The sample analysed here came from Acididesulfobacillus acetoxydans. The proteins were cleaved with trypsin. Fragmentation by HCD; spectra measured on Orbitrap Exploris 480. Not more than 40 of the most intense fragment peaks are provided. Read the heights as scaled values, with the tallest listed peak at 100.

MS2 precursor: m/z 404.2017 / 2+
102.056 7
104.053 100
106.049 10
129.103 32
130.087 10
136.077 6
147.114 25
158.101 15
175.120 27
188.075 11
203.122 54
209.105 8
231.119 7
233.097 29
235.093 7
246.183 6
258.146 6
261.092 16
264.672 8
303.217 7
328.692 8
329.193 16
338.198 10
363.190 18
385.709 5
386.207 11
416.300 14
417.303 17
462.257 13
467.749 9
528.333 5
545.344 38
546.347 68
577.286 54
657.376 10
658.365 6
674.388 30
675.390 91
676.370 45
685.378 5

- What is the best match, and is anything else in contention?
  MVDVSEK (high)

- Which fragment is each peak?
  imm M at 104.053; y5 at 577.286; a2 at 203.122; y1-H2O at 129.103; y1 at 147.114; y3 at 363.190; y4 at 462.257; y1-NH3 at 130.087; imm E at 102.056; b2 at 231.119; y2-H2O at 258.146

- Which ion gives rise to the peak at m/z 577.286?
  That's y5 at m/z 577.286, in other words the last 5 residues (DVSEK), charge 1+.

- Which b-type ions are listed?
  b2.

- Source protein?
  Cyclic pyranopterin monophosphate synthase (moaC, A0A8S0WX52), residues 14 to 20.